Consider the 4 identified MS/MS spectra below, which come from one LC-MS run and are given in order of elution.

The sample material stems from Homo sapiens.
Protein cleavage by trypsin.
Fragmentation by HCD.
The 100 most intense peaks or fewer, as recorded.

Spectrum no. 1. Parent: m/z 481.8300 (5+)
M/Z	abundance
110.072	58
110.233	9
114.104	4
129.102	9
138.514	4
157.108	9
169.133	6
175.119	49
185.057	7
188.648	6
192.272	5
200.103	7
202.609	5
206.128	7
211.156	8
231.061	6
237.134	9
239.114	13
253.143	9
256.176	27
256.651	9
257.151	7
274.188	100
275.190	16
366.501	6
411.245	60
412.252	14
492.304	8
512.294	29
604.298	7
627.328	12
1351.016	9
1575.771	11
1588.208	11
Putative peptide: RVPRPPEREDSDNDDDTHVR, probability 0.90
Peak labels:
110.072	imm(H)
157.108	y1-H2O
175.119	y1
206.128	y3²⁺
231.061	internal DD
237.134	internal HV
239.114	internal TH
256.176	b2
256.651	y4²⁺
274.188	y2
275.190	y2 iso1
411.245	y3
412.252	y3 iso1
492.304	b4-NH3
512.294	y4
627.328	y5

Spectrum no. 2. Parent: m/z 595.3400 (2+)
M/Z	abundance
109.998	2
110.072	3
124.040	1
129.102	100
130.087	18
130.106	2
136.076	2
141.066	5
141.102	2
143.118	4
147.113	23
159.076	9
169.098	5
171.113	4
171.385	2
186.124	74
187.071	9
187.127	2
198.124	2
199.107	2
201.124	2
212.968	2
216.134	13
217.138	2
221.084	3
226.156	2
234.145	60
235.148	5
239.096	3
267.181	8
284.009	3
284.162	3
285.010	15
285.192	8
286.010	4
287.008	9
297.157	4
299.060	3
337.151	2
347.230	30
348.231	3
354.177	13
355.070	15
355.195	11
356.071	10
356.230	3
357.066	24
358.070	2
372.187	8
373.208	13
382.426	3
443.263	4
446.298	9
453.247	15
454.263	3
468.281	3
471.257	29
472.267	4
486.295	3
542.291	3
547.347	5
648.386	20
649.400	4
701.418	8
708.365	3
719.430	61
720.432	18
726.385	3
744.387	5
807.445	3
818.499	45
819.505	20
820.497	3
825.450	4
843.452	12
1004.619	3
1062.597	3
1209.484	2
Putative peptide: GEGKVATTVISK, probability 0.90
Peak labels:
129.102	y1-H2O
130.087	y1-NH3
130.106	y1-H2O iso1
143.118	internal VA-CO
147.113	y1
159.076	a2
171.113	internal VA
186.124	internal GK
187.071	b2
187.127	internal GK iso1
201.124	internal TV
216.134	y2-H2O
217.138	y2-H2O iso1
234.145	y2
235.148	y2 iso1
285.192	internal GKV
347.230	y3
348.231	y3 iso1
354.177	b4-H2O
356.230	internal GKVA
372.187	b4
373.208	internal VATT
443.263	a5
446.298	y4
453.247	b5-H2O
471.257	b5
542.291	b6
547.347	y5
648.386	y6
701.418	y7-H2O
719.430	y7
720.432	y7 iso1
726.385	b8-H2O
744.387	b8
818.499	y8
819.505	y8 iso1
825.450	b9-H2O
843.452	b9

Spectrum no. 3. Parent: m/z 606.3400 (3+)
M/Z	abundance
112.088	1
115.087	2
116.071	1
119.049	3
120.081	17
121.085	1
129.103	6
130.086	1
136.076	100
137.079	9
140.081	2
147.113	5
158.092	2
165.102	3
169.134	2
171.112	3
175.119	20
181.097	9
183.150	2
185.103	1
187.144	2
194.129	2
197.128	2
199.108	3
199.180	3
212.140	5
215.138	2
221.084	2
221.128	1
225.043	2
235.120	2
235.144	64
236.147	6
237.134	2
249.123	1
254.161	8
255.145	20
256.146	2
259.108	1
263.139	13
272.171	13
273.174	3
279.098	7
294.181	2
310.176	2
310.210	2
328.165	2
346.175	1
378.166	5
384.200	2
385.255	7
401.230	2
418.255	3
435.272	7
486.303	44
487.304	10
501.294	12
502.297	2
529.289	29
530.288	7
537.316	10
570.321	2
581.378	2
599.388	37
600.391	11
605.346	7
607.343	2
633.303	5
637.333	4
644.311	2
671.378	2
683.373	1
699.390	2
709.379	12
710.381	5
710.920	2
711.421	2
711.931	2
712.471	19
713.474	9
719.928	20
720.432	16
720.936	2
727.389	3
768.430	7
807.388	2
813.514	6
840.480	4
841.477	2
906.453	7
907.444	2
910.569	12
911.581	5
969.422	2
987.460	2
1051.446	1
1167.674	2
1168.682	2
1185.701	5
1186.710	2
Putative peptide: (+43.01)-LEMSKFQPTLLTLPR, probability 0.99
Peak labels:
112.088	imm(R-NH3)
120.081	imm(F)
121.085	imm(F) iso1
129.103	a1
158.092	y1-NH3
171.112	internal PT-CO
175.119	y1
181.097	internal PT-H2O
187.144	internal TL-CO
197.128	internal TL-H2O
199.108	internal PT
215.138	internal TL
235.144	y4-NH3²⁺
254.161	y2-H2O
255.145	y2-NH3
256.146	y2-NH3 iso1
272.171	y2
273.174	y2 iso1
385.255	y3
486.303	y4
487.304	y4 iso1
581.378	y5-H2O
599.388	y5
600.391	y5 iso1
712.471	y6
713.474	y6 iso1
813.514	y7
907.444	b7
910.569	y8
911.581	y8 iso1
987.460	b8-NH3
1167.674	y10-H2O
1168.682	y10-NH3
1185.701	y10
1186.710	y10 iso1

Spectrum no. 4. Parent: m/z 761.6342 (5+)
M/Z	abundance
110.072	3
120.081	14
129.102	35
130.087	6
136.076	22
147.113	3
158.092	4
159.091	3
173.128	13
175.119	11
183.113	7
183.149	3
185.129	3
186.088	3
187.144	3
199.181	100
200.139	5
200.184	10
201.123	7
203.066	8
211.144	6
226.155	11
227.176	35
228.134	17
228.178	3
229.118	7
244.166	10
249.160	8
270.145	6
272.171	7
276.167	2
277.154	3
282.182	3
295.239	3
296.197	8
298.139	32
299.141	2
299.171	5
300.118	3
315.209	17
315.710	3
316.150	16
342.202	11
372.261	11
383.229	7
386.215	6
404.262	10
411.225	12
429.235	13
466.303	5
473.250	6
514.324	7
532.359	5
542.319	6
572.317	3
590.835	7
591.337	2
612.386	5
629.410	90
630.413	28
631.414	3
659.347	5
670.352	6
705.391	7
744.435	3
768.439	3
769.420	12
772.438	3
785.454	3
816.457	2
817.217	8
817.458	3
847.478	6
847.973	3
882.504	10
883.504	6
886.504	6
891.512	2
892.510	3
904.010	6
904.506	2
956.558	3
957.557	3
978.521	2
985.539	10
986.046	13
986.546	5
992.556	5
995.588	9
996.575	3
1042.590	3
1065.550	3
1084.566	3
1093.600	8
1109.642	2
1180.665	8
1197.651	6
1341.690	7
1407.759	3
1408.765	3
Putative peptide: LLDSLPSDTRLVLLNAIYLSAKWKTTFDPKKTR, probability 0.99
Peak labels:
120.081	imm(F)
136.076	imm(Y)
158.092	y1-NH3
159.091	imm(W)
173.128	internal SL-CO
175.119	y1
183.113	internal SL-H2O
183.149	internal LP-CO
185.129	internal AI
186.088	internal NA
199.181	a2
200.139	internal AK
200.184	a2 iso1
201.123	internal SL
203.066	internal DS
211.144	internal LP
226.155	internal PK
227.176	b2
228.134	internal LN
228.178	b2 iso1
229.118	internal LD
249.160	internal IY-CO
276.167	y2
277.154	internal IY
298.139	internal LDS-H2O
299.141	internal LDS-H2O iso1
299.171	internal LNA
300.118	internal PSD
315.209	y5²⁺
315.710	y5²⁺ iso1
316.150	internal LDS
342.202	b3
404.262	y3
411.225	b4-H2O
429.235	b4
473.250	internal SAKW
514.324	a5
532.359	y4
542.319	b5
612.386	y5-NH3
629.410	y5
630.413	y5 iso1
631.414	y5 iso2
670.352	internal PSDTRL
744.435	y6
768.439	y12²⁺
817.458	b15-NH3²⁺
847.478	y14²⁺
847.973	y14²⁺ iso1
891.512	y7
904.010	y15²⁺
904.506	y15²⁺ iso1
985.539	y16²⁺
986.046	y16²⁺ iso1
986.546	y16²⁺ iso2
992.556	y8
1093.600	y9